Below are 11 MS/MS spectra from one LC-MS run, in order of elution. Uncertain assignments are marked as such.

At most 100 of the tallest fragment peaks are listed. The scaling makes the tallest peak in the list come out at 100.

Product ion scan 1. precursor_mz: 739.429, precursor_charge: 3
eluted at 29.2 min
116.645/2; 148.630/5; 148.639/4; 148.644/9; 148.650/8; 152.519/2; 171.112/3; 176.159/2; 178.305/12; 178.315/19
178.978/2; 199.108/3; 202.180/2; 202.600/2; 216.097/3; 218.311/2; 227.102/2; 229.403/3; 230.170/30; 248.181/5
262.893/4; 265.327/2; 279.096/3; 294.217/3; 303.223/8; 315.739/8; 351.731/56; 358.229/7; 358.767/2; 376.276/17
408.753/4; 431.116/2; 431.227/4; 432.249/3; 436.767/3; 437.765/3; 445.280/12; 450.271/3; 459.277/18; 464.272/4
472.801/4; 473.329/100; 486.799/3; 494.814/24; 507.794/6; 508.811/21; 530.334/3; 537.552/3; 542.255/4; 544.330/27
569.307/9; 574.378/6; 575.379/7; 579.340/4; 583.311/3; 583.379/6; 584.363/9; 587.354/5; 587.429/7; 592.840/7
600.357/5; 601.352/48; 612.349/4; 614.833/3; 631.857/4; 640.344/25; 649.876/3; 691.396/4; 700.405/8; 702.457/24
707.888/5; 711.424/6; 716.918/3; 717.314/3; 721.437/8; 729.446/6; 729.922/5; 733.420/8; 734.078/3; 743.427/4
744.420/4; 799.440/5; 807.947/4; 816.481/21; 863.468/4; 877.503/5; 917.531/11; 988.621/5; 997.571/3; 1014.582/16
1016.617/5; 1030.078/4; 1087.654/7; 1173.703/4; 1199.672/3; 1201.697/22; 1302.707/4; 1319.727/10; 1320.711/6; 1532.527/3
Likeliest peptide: [TMT6plex]-K[TMT6plex]N[Deamidated]NTVANPTSQQPK[TMT6plex] selected as M+1 (very likely)
Ions assigned:
* 171.112 = int. VA
* 199.108 = int. PT
* 216.097 = int. NT
* 230.170 = cleaved tag
* 294.217 = b1²⁺
* 351.731 = b2²⁺
* 376.276 = y1
* 408.753 = b3²⁺
* 450.271 = b4-H2O²⁺
* 459.277 = b4²⁺
* 473.329 = y2
* 507.794 = y7²⁺
* 508.811 = b5²⁺
* 542.255 = int. PTSQQ
* 544.330 = b6²⁺
* 583.379 = y3-H2O
* 584.363 = y3-NH3
* 587.429 = b1
* 592.840 = b7-NH3²⁺
* 601.352 = b7²⁺
* 649.876 = b8²⁺
* 691.396 = b9-H2O²⁺
* 700.405 = b9²⁺
* 702.457 = b2
* 729.446 = y4
* 733.420 = p-NH3³⁺
* 807.947 = b11²⁺
* 816.481 = y5
* 863.468 = b12-NH3²⁺
* 988.621 = a5
* 1014.582 = y7
* 1016.617 = b5
* 1087.654 = b6
* 1173.703 = a7
* 1201.697 = b7

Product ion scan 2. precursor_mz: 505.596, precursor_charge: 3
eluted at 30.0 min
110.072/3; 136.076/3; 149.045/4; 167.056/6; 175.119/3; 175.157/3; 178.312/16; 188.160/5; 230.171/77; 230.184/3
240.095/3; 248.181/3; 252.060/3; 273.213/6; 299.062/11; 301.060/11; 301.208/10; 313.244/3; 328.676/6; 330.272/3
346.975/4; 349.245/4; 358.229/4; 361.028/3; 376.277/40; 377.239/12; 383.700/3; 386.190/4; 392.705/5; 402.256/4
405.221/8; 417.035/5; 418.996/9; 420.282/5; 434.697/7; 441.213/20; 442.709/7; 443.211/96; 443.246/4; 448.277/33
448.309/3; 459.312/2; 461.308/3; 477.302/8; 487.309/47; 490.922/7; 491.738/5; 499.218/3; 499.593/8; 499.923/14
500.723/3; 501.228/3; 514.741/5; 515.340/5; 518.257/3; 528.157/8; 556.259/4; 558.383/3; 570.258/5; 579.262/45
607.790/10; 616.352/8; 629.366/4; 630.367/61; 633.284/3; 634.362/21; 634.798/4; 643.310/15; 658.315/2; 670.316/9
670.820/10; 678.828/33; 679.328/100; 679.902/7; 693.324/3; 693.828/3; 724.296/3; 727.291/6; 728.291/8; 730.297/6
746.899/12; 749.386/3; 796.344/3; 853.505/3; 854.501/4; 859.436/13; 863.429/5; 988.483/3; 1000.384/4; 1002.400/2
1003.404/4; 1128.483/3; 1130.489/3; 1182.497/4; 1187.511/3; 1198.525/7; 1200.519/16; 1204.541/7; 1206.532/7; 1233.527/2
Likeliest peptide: [TMT6plex]-ATLDNDEEK[TMT6plex] + a sodium ion in place of a proton (+21.982 Da) (site open) (very likely)
Ions assigned:
* 230.171 = cleaved tag
* 273.213 = a1
* 301.208 = b1
* 328.676 = y3²⁺
* 376.277 = y1
* 386.190 = y4²⁺
* 402.256 = b2
* 434.697 = y5-NH3²⁺
* 443.211 = y5²⁺
* 499.593 = p-H2O³⁺
* 499.923 = p-NH3³⁺
* 500.723 = y6²⁺
* 501.228 = y6²⁺ isotope
* 515.340 = b3
* 607.790 = y8²⁺
* 630.367 = b4
* 859.436 = b6
* 988.483 = b7

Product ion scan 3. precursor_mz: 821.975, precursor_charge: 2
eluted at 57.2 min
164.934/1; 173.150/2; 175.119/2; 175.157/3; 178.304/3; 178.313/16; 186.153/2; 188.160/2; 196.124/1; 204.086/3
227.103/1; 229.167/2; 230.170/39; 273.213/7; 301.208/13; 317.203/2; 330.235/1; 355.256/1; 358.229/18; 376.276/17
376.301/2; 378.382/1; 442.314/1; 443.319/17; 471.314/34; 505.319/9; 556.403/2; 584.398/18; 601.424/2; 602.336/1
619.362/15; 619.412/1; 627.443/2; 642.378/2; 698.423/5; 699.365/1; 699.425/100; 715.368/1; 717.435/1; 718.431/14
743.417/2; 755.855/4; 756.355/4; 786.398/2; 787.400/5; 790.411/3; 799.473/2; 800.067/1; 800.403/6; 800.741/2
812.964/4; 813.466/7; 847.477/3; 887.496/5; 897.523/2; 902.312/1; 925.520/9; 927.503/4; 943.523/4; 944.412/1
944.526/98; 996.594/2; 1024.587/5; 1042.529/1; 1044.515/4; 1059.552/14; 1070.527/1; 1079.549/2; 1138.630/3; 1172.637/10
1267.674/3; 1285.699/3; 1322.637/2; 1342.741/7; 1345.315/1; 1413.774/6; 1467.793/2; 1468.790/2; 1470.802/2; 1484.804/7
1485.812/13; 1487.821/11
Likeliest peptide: [TMT6plex]-AGIIDPEVNEK[TMT6plex] (near certain)
Ions assigned:
* 227.103 = int. PE
* 230.170 = cleaved tag
* 273.213 = a1
* 301.208 = b1
* 330.235 = a2
* 358.229 = b2
* 376.276 = y1
* 443.319 = a3
* 471.314 = b3
* 505.319 = y2
* 556.403 = a4
* 584.398 = b4
* 602.336 = y3-NH3
* 619.362 = y3
* 699.425 = b5
* 718.431 = y4
* 812.964 = p-H2O²⁺
* 813.466 = p-NH3²⁺
* 847.477 = y5
* 897.523 = a7
* 925.520 = b7
* 927.503 = y6-NH3
* 944.526 = y6
* 996.594 = a8
* 1024.587 = b8
* 1042.529 = y7-NH3
* 1059.552 = y7
* 1138.630 = b9
* 1172.637 = y8
* 1267.674 = b10
* 1342.741 = y10

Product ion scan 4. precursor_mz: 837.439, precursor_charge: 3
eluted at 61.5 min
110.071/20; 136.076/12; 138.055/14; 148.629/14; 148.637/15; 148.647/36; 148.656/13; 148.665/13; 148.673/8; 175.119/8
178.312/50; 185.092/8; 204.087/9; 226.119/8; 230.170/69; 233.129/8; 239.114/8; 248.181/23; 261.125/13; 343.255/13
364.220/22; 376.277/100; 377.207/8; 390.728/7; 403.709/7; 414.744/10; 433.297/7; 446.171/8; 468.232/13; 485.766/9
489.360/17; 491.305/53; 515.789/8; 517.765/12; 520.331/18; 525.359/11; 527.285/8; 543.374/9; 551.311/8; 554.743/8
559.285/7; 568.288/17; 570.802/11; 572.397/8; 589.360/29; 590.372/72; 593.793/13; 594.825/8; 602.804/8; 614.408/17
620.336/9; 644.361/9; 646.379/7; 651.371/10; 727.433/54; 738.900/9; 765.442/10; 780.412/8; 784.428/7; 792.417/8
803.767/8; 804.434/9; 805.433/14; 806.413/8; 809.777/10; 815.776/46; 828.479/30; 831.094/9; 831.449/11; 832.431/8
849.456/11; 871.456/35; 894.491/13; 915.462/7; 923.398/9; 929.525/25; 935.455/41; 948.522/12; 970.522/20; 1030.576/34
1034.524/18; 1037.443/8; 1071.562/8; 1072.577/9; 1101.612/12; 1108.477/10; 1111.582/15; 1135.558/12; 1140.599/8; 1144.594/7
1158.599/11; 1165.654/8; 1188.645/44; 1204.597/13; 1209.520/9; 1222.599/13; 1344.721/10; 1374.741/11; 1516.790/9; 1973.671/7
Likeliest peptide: [TMT6plex]-M[Oxidation]LVGC[Carbamidomethyl]EVTSVSATTTHVDK[TMT6plex] selected as M+1 (near certain)
Ions assigned:
* 110.071 = Imm-H
* 230.170 = cleaved tag
* 239.114 = int. TH
* 364.220 = y4²⁺
* 376.277 = y1
* 377.207 = b1
* 414.744 = y5²⁺
* 446.171 = int. VGC[Carbamidomethyl]E
* 491.305 = y2
* 515.789 = y7²⁺
* 525.359 = b3-CH4SO
* 551.311 = y8²⁺
* 589.360 = b3
* 590.372 = y3
* 594.825 = y9²⁺
* 644.361 = y10²⁺
* 646.379 = b4
* 727.433 = y4
* 806.413 = b5
* 815.776 = p-CH4SO³⁺
* 828.479 = y5
* 871.456 = b6-CH4SO
* 929.525 = y6
* 935.455 = b6
* 970.522 = b7-CH4SO
* 1030.576 = y7
* 1034.524 = b7
* 1101.612 = y8
* 1158.599 = b9-CH4SO
* 1188.645 = y9
* 1204.597 = b9-H2O
* 1222.599 = b9
* 1374.741 = y11
* 1516.790 = b13-CH4SO

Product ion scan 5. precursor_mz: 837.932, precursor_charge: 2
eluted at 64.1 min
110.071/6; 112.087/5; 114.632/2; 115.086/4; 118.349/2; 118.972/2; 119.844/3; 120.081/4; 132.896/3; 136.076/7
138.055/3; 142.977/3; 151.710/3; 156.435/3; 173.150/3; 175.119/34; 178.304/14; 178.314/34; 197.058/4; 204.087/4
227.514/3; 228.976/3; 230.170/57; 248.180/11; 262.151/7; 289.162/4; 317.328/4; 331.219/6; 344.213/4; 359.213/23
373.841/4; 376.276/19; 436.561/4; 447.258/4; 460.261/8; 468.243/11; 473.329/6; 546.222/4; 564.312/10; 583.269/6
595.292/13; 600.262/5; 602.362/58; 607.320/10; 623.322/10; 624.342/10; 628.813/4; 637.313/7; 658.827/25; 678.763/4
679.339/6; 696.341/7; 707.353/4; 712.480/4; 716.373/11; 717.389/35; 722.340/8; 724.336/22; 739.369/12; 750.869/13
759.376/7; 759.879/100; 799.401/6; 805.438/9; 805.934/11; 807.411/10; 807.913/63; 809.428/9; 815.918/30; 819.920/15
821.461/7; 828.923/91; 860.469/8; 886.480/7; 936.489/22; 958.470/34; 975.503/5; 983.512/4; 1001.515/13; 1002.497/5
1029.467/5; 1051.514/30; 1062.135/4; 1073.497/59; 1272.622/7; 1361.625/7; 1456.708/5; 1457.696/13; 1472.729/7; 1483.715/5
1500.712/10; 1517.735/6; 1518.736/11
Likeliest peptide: [TMT6plex]-ETYVVDDAGVLSR, carrying a sodium ion in place of a proton (+21.982 Da) at an undetermined site (very likely)
Ions assigned:
* 112.087 = Imm-R-NH3
* 136.076 = Imm-Y
* 175.119 = y1
* 230.170 = cleaved tag
* 262.151 = y2
* 331.219 = a1
* 359.213 = b1
* 460.261 = b2
* 602.362 = y6
* 623.322 = b3
* 658.827 = y12²⁺
* 717.389 = y7
* 821.461 = b5
* 828.923 = p-H2O²⁺
* 958.470 = b6
* 1073.497 = b7

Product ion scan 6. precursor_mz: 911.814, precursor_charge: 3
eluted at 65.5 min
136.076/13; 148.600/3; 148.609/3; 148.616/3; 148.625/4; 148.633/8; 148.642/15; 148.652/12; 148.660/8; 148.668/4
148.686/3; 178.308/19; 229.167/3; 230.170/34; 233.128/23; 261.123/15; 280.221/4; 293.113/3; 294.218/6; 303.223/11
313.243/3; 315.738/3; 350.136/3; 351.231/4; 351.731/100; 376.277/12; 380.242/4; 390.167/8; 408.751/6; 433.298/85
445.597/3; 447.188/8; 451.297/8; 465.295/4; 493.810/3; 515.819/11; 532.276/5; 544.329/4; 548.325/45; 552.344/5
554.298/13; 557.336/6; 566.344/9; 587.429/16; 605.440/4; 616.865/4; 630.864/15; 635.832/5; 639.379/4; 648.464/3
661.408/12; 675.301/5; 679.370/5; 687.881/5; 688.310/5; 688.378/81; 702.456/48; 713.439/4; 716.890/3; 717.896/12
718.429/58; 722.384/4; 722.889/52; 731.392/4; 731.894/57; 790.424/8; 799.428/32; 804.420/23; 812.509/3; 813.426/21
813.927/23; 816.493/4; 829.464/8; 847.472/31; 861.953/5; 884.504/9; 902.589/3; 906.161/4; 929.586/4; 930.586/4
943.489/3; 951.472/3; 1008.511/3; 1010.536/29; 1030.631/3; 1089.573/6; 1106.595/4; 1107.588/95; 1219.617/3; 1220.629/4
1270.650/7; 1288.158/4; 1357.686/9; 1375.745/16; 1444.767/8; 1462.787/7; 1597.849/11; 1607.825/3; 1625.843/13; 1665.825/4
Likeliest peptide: [TMT6plex]-K[TMT6plex]N[Deamidated]GGITTEDSYPYEGIDGK[TMT6plex] selected as M+1 (very likely)
Ions assigned:
* 136.076 = Imm-Y
* 230.170 = cleaved tag
* 233.128 = int. YP-CO
* 261.123 = int. YP
* 293.113 = int. YE
* 294.218 = b1²⁺
* 350.136 = int. YEG
* 351.731 = b2²⁺
* 376.277 = y1
* 380.242 = b3²⁺
* 390.167 = int. PYE
* 408.751 = b4²⁺
* 433.298 = y2
* 447.188 = int. PYEG
* 465.295 = b5²⁺
* 515.819 = b6²⁺
* 548.325 = y3
* 554.298 = y8²⁺
* 557.336 = b7-H2O²⁺
* 566.344 = b7²⁺
* 587.429 = b1
* 630.864 = b8²⁺
* 635.832 = y9²⁺
* 661.408 = y4
* 675.301 = int. PYEGID
* 679.370 = b9-H2O²⁺
* 688.378 = b9²⁺
* 702.456 = b2
* 718.429 = y5
* 722.889 = b10-H2O²⁺
* 731.894 = b10²⁺
* 804.420 = b11-H2O²⁺
* 813.426 = b11²⁺
* 813.927 = b11²⁺ isotope
* 816.493 = b4
* 829.464 = y6-H2O
* 847.472 = y6
* 861.953 = b12²⁺
* 929.586 = b5
* 930.586 = b5 isotope
* 943.489 = b13²⁺
* 1010.536 = y7
* 1030.631 = b6
* 1089.573 = y8-H2O
* 1107.588 = y8
* 1270.650 = y9
* 1357.686 = y10
* 1375.745 = b9
* 1444.767 = b10-H2O
* 1462.787 = b10
* 1597.849 = a11
* 1607.825 = b11-H2O
* 1625.843 = b11

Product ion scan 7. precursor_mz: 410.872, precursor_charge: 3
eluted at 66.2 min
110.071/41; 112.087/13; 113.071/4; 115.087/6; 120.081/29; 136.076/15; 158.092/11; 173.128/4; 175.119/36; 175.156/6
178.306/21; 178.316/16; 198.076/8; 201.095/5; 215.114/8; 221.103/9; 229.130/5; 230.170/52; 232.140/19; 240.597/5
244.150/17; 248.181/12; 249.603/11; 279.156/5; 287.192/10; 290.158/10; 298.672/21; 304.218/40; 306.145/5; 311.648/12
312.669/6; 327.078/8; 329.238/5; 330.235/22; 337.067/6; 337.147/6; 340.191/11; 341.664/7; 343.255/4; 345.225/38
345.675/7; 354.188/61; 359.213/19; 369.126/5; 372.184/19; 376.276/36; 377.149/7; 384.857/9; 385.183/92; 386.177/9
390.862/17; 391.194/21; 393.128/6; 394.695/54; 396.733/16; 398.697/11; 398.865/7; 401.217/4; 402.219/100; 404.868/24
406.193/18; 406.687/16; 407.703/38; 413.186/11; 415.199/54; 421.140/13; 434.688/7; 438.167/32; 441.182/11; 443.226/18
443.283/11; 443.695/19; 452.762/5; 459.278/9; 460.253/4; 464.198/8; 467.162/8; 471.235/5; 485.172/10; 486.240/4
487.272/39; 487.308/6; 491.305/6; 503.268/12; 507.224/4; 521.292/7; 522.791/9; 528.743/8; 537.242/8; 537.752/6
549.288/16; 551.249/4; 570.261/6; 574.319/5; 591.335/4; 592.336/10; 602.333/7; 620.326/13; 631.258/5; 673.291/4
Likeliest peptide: [TMT6plex]-GDFAIDIGR plus a calcium ion in place of two protons (+37.947 Da), site not determined (very likely)
Ions assigned:
* 112.087 = Imm-R-NH3
* 120.081 = Imm-F
* 158.092 = y1-NH3
* 175.119 = y1
* 215.114 = y2-NH3
* 230.170 = cleaved tag
* 232.140 = y2
* 240.597 = y4-H2O²⁺
* 249.603 = y4²⁺
* 287.192 = b1
* 306.145 = y5²⁺
* 341.664 = y6²⁺
* 345.225 = y3
* 402.219 = b2
* 404.868 = p-H2O³⁺
* 406.193 = y7-H2O²⁺
* 406.687 = y7-NH3²⁺
* 415.199 = y7²⁺
* 464.198 = y8-NH3²⁺
* 485.172 = int. FAID[Cation:Ca]
* 521.292 = a3
* 549.288 = b3
* 620.326 = b4

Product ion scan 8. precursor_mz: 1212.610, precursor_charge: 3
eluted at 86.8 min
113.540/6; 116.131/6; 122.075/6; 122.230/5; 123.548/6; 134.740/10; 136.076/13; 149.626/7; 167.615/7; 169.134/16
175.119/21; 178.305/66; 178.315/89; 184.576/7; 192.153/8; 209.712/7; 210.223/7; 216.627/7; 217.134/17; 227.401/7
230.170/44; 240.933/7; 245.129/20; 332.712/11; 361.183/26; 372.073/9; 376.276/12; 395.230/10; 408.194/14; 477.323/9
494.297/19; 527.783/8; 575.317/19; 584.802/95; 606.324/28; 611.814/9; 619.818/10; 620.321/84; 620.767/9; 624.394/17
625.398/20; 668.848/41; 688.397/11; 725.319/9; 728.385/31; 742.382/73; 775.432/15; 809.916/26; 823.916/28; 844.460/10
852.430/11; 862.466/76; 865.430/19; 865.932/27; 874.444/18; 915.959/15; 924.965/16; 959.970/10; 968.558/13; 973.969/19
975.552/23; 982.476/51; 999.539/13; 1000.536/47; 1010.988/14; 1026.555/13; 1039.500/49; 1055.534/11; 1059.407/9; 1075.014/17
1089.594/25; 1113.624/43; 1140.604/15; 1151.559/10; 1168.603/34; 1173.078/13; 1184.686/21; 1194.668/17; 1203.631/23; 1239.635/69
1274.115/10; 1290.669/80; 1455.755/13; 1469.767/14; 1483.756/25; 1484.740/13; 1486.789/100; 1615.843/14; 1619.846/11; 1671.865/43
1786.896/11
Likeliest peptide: [TMT6plex]-YRPSSAYNAPFYTTN[Deamidated]GGAPVSNNISSLTIGER selected as M+1 (very likely)
Ions assigned:
* 136.076 = Imm-Y
* 175.119 = y1
* 217.134 = int. PF-CO
* 230.170 = cleaved tag
* 245.129 = int. PF
* 361.183 = y3
* 408.194 = int. PFY
* 527.783 = b7²⁺
* 575.317 = y5
* 584.802 = b8²⁺
* 611.814 = b9-NH3²⁺
* 620.321 = b9²⁺
* 668.848 = b10²⁺
* 688.397 = y6
* 725.319 = int. PFYTTN[Deamidated]
* 742.382 = b11²⁺
* 775.432 = y7
* 823.916 = b12²⁺
* 844.460 = y8-H2O
* 862.466 = y8
* 865.430 = b13-H2O²⁺
* 865.932 = b13-NH3²⁺
* 874.444 = b13²⁺
* 915.959 = b14-H2O²⁺
* 924.965 = b14²⁺
* 973.969 = b15-NH3²⁺
* 975.552 = y9
* 982.476 = b15²⁺
* 1010.988 = b16²⁺
* 1039.500 = b17²⁺
* 1075.014 = b18²⁺
* 1089.594 = y10
* 1140.604 = a8
* 1168.603 = b8
* 1173.078 = b20²⁺
* 1203.631 = y11
* 1239.635 = b9
* 1290.669 = y12
* 1455.755 = a11
* 1469.767 = y14-NH3
* 1483.756 = b11
* 1486.789 = y14
* 1671.865 = y17
* 1786.896 = y18

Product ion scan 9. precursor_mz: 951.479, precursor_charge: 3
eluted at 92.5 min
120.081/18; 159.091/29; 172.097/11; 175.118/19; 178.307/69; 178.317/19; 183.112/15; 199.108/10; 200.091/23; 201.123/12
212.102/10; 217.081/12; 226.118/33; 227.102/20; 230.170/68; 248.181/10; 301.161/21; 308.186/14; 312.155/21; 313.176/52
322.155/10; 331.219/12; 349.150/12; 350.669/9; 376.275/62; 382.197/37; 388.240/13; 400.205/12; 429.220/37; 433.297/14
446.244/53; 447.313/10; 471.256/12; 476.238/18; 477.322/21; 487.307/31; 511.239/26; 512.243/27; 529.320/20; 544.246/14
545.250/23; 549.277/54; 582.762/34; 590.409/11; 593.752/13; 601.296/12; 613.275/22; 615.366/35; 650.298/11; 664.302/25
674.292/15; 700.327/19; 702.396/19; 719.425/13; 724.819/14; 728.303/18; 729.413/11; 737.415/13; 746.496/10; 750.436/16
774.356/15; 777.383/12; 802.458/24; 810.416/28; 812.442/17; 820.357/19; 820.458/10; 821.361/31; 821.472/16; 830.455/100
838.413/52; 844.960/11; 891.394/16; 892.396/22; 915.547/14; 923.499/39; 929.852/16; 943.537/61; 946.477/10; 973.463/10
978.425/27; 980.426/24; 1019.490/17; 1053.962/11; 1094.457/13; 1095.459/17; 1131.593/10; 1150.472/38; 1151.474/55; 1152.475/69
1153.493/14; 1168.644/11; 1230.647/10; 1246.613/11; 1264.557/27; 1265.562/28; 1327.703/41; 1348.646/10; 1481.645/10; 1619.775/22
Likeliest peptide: [TMT6plex]-MDSHVYSDYVVPPSYDSLLGK[TMT6plex] with a sodium ion in place of a proton (+21.982 Da) (unlocalised) (toss-up)
Ions assigned:
* 230.170 = cleaved tag
* 350.669 = b4²⁺
* 376.275 = y1
* 400.205 = b5²⁺
* 433.297 = y2
* 476.238 = b2
* 582.762 = b8²⁺
* 664.302 = b9²⁺
* 700.327 = b4
* 746.496 = y5
* 844.960 = y13²⁺
* 1053.962 = b16²⁺
* 1230.647 = y9
* 1246.613 = y20²⁺
* 1327.703 = y10

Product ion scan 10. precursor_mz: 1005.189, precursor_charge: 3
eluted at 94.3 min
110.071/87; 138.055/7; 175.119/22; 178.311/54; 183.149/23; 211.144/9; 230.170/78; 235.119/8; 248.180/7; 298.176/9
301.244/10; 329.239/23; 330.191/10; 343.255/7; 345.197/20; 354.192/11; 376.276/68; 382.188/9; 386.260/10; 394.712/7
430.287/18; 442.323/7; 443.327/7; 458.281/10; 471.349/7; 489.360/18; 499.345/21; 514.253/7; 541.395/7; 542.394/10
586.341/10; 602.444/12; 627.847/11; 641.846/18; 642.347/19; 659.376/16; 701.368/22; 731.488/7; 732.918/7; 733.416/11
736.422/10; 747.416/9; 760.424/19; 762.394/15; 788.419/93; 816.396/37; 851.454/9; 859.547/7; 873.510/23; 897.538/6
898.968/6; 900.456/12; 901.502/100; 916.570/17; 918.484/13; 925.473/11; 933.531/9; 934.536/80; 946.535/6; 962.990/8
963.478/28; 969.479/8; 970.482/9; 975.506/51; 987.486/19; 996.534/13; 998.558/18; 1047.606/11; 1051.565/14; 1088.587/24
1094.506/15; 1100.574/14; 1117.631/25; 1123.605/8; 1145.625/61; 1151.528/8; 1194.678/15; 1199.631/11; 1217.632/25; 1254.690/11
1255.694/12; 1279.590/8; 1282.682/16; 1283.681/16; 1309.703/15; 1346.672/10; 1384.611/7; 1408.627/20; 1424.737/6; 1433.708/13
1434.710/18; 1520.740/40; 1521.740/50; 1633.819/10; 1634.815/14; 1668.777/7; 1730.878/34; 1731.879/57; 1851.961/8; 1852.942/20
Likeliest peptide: [TMT6plex]-VGIC[Carbamidomethyl]ELPFHPISSEEIGGVGGTC[Carbamidomethyl]VIR selected as M+1 (near certain)
Ions assigned:
* 110.071 = Imm-H
* 175.119 = y1
* 230.170 = cleaved tag
* 298.176 = int. PIS
* 301.244 = a1
* 329.239 = b1
* 382.188 = int. PFH
* 386.260 = b2
* 471.349 = a3
* 499.345 = b3
* 514.253 = int. PISSE
* 641.846 = b9²⁺
* 642.347 = b9²⁺ isotope
* 659.376 = b4
* 760.424 = a5
* 762.394 = y7
* 788.419 = b5
* 873.510 = a6
* 901.502 = b6
* 918.484 = y9
* 925.473 = y18-H2O²⁺
* 962.990 = b15²⁺
* 975.506 = y10
* 998.558 = b7
* 1088.587 = y11
* 1117.631 = a8
* 1145.625 = b8
* 1199.631 = y12-H2O
* 1217.632 = y12
* 1254.690 = a9
* 1255.694 = a9 isotope
* 1282.682 = b9
* 1283.681 = b9 isotope
* 1346.672 = y13
* 1433.708 = y14
* 1434.710 = y14 isotope
* 1520.740 = y15
* 1521.740 = y15 isotope
* 1633.819 = y16
* 1634.815 = y16 isotope
* 1730.878 = y17
* 1731.879 = y17 isotope

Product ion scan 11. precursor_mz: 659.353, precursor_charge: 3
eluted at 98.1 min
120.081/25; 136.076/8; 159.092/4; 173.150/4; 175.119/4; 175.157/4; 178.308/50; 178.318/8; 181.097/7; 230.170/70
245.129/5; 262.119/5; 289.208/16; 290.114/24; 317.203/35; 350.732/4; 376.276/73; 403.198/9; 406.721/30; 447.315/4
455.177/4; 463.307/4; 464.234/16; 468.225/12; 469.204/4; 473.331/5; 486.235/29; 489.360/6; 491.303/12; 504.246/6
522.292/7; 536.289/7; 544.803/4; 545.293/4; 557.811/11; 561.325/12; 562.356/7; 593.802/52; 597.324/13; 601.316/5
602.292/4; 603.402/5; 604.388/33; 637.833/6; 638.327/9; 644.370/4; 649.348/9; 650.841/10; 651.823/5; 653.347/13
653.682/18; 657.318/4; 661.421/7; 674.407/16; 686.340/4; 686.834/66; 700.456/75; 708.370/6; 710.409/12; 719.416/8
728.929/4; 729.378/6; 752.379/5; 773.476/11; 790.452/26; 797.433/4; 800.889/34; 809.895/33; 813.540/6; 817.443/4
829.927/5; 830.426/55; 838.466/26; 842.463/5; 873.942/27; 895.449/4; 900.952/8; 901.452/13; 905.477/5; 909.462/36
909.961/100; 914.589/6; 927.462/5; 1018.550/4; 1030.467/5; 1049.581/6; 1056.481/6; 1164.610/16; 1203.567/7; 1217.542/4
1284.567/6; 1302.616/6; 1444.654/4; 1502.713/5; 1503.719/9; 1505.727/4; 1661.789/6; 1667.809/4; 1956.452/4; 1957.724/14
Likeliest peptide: [TMT6plex]-SPFIVFEDADIDK[TMT6plex] with a sodium ion in place of a proton (+21.982 Da) (unlocalised) (very likely)
Ions assigned:
* 120.081 = Imm-F
* 230.170 = cleaved tag
* 289.208 = a1
* 317.203 = b1
* 376.276 = y1
* 464.234 = y6²⁺
* 491.303 = y2
* 561.325 = b3
* 602.292 = y8²⁺
* 604.388 = y3
* 651.823 = y9²⁺
* 653.347 = p-H2O³⁺
* 653.682 = p-NH3³⁺
* 674.407 = b4
* 708.370 = y10²⁺
* 719.416 = y4
* 773.476 = b5
* 790.452 = y5
* 830.426 = y12²⁺
* 927.462 = y6
* 1049.581 = b7
* 1203.567 = y8

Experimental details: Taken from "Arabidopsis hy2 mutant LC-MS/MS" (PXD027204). The specimen is from Arabidopsis thaliana. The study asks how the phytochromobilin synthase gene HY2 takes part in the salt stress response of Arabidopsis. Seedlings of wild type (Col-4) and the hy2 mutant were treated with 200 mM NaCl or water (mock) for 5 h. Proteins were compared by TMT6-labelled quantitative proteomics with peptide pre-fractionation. Experimental condition: strain: Col-4; material: seedlings; genotype: wild type; medium: half-strength Murashige and Skoog, 1% sucrose, agar; fraction: 5. The sample was digested using trypsin. Fragment spectra were generated by HCD and measured on Orbitrap Fusion Lumos.